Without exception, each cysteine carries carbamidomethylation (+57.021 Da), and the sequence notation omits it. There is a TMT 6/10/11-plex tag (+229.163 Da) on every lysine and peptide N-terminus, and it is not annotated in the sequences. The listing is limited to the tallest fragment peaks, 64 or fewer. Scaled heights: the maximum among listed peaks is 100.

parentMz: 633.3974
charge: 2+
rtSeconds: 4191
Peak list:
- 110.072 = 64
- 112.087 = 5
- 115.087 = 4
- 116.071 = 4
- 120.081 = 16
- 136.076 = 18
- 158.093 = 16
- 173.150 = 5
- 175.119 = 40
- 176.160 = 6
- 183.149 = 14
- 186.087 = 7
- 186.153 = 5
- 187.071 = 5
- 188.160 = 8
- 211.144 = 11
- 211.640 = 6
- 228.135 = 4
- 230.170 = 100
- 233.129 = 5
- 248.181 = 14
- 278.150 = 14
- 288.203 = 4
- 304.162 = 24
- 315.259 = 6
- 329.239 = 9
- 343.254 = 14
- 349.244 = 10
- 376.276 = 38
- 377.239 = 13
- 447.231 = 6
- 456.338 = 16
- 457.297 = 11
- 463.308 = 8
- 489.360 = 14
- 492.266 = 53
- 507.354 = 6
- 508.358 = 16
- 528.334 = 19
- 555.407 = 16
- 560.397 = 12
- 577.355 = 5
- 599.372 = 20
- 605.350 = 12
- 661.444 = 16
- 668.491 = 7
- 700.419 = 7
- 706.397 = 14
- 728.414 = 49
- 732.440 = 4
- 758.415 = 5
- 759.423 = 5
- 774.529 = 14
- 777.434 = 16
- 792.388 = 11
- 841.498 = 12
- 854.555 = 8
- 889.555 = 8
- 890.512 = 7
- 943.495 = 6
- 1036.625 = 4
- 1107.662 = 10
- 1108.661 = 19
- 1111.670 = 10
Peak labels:
y1	376.276
y2	489.360
y3	560.397
y4	661.444
y5	774.529
y6	889.555
b1	377.239
b2	492.266
b3	605.350
b4	706.397
b5	777.434
b6	890.512
b5-H2O	759.423
a1	349.244
a3	577.355
imm. F	120.081
cleaved tag	230.170
Putative IDs: {"FDITALK": "firm, 99%"}
Mass error: +0.5 ppm
Species: Synechococcus elongatus
Measured neutral mass: 1264.780 Da

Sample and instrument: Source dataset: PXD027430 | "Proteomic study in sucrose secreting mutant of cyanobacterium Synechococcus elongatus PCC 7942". The sample was obtained from Synechococcus elongatus PCC 7942 = FACHB-805. Recorded for this sample: strain: PCC 7942. The digesting enzyme was trypsin. The instrument used was Q Exactive HF.